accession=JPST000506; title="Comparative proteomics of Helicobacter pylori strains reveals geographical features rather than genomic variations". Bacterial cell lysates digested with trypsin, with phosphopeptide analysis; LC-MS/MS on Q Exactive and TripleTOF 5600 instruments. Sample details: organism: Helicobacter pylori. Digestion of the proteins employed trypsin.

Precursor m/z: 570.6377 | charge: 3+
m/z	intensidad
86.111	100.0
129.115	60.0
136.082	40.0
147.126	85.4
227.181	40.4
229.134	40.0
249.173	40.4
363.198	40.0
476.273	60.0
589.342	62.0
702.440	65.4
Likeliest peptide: QMVSRYENILIDTK, high, 90%; MTAQLDNAYILLTDK, very low, 5%
Another sequence also explains some of the peaks.
Formula: C74H124N20O24S
Precursor error: +5.5 ppm
Matched intensity: 45%
Cleavages seen: 4 of 13
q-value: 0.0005
Taxon: Helicobacter pylori
Neutral mass: 1708.891 Da
Stretches of unproven order: Q1-N8, D12-K14
Interpreted peaks (best match): 363.198 y3 | 476.273 y4 | 589.342 y5 | 702.440 y6 | 129.115 Imm-R